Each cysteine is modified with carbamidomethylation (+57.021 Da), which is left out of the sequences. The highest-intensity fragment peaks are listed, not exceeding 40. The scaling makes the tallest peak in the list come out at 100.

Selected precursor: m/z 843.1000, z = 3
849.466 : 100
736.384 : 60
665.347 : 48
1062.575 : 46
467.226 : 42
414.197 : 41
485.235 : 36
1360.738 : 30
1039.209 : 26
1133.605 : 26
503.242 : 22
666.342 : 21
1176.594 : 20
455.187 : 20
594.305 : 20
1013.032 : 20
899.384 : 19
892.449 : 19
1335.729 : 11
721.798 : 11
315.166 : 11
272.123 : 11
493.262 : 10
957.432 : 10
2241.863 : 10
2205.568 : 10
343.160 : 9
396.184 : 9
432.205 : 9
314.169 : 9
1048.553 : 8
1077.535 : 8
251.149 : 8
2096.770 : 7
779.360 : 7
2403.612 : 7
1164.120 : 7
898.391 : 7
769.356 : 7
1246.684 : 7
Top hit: STTAAAPENNPINLANVIAATGTTSK
How sure: 0.90
Modified residues: none
Intensity explained: 67%
Precursor neutral mass: 2526.278 Da
Residues whose order the peaks leave open: S1-A5, P7-N10, P11-I12, N16-V17, G22-K26
Assigned peaks: 272.123 [b3-H2O], 315.166 [internal TAAA], 343.160 [b4-H2O], 414.197 [b5-H2O], 432.205 [b5], 455.187 [internal PENN], 485.235 [b6-H2O], 493.262 [y5], 503.242 [b6], 594.305 [y6], 665.347 [y7], 736.384 [y8], 849.466 [y9], 957.432 [b10], 1013.032 [y20^2+], 1048.553 [y21^2+], 1062.575 [y11], 1133.605 [y12], 1246.684 [y13], 1360.738 [y14]

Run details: Organism of origin: Homo sapiens. MS/MS fragmentation: HCD.